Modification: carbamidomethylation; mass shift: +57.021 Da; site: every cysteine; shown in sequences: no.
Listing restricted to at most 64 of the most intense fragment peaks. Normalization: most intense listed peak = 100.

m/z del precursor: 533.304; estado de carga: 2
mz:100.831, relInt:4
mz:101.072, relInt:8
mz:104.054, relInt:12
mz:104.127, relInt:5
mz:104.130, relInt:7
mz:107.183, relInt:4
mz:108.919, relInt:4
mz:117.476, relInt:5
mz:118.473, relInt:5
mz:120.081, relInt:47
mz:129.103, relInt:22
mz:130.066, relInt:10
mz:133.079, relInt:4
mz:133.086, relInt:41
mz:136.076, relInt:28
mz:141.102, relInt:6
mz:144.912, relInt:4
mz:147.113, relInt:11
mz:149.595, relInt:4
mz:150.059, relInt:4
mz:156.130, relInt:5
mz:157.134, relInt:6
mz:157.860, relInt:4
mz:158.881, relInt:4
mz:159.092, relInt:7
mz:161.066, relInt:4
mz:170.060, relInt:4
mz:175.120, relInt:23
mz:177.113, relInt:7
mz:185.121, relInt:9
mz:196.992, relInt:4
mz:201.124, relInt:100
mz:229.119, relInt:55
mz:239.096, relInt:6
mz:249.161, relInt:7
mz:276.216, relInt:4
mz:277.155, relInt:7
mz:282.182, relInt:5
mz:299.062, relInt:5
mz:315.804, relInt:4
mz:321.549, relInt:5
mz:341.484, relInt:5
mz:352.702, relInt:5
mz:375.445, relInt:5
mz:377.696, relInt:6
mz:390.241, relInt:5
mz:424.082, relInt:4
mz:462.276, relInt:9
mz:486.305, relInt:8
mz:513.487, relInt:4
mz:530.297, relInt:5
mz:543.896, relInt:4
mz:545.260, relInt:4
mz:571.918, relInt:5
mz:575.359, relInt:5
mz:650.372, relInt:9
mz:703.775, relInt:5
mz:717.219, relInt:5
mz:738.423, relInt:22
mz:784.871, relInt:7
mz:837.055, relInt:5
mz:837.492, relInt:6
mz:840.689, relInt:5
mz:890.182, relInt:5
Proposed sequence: DLVYILMAK, probability 0.99
PTMs: none | Elemental formula: C50H84N10O13S | Theoretical neutral mass: 1064.5940 Da | Share of listed intensity explained: 42% | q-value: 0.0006 | Protein's organism: Mus musculus | Measured neutral mass: 1064.593 Da | Order not fixed by the main ion series: D1-L2, L6-A8
Fragment annotation: a2 at 201.124, b2 at 229.119, Imm-Y at 136.076, y6 at 738.423, y1-18 at 129.103, Imm-M at 104.054, y1 at 147.113, y4 at 462.276, y7 at 837.492, y5 at 575.359, internal YIL at 390.241

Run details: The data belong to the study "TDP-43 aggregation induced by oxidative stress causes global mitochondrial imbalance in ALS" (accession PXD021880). Derived from Mus musculus. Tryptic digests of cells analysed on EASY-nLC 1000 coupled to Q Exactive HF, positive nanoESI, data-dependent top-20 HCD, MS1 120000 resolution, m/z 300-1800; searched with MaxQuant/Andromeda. The protein sample was treated with trypsin for digestion. Acquisition was done on Q Exactive HF. Note that fragments of known charge are reported as if singly charged.